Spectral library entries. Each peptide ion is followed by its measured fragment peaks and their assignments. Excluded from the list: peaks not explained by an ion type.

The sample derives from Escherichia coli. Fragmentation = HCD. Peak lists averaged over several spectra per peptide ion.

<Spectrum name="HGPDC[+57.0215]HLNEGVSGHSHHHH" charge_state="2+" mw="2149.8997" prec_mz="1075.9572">
<mz_array>156.077 195.087 275.125 293.135 407.167 430.194 567.197 567.252 704.256 789.345 817.339 848.365 861.363 929.892 931.381 935.397 978.916 989.915 998.421 1007.426 1060.425 1066.951 1091.485 1216.515 1334.573 1447.654 1497.628 1721.721 1744.747 1858.778</mz_array>
<intensity_array>267 169 1000 316 407 233 156 103 153 111 181 112 107 246 117 164 146 112 332 465 165 216 194 120 176 133 94 130 104 104</intensity_array>
<assignment>"y(1)" "b(2)" "y(2)-H2O" "y(2)" "b(4)" "y(3)" "b(5)" "y(4)" "b(6)" "a(7)" "b(7)" "y(7)" "b(16)^2+" "b(17)^2+" "b(8)" "y(8)" "y(17)^2+" "b(18)-NH3^2+" "b(18)^2+" "y(18)^2+" "b(9)" "precursor-H2O^2+" "y(10)" "b(11)" "y(12)" "y(13)" "b(14)" "b(16)" "y(15)" "b(17)"</assignment>
</Spectrum>
Probability: 99%

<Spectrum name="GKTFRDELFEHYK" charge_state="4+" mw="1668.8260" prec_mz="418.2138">
<mz_array>120.082 129.103 130.087 136.077 147.114 169.098 186.125 224.122 310.178 362.177 413.964 414.173 430.174 447.238 495.580 520.254 558.270 576.281 692.342</mz_array>
<intensity_array>580 1000 90 116 95 66 132 70 153 62 53 59 52 151 83 72 73 133 76</intensity_array>
<assignment>"immonium F" "y(1)-H2O" "y(1)-NH3" "immonium Y" "y(1)" "b(2)-NH3" "b(2)" "y(3)^2+" "y(2)" "y(5)^2+" "precursor-NH3^4+" "FEH internal" "EHY internal" "y(3)" "y(11)^3+" "TFRD internal" "y(4)-H2O" "y(4)" "y(10)^2+"</assignment>
</Spectrum>
Probability: 99%